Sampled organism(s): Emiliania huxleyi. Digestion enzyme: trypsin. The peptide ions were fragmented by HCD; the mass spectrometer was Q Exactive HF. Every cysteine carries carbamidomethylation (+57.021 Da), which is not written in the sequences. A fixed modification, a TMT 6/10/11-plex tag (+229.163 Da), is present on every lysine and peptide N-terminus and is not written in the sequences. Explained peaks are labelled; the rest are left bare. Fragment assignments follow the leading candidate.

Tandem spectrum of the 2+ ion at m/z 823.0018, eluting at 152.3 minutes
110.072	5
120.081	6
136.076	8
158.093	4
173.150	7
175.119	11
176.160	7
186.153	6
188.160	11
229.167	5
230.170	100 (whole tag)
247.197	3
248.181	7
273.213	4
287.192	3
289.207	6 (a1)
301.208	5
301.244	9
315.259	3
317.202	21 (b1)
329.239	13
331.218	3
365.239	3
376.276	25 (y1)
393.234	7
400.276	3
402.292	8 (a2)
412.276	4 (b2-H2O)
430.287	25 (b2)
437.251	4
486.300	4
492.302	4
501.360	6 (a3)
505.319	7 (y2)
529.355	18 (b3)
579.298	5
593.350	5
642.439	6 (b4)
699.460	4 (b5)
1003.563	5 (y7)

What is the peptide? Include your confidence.
1) SLVLGAEQIEK - very high

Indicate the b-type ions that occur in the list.
b1, b2, b3, b4 and b5.

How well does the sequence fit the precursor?
Calculation gives m/z 823.0005, hence an error of +1.6 ppm.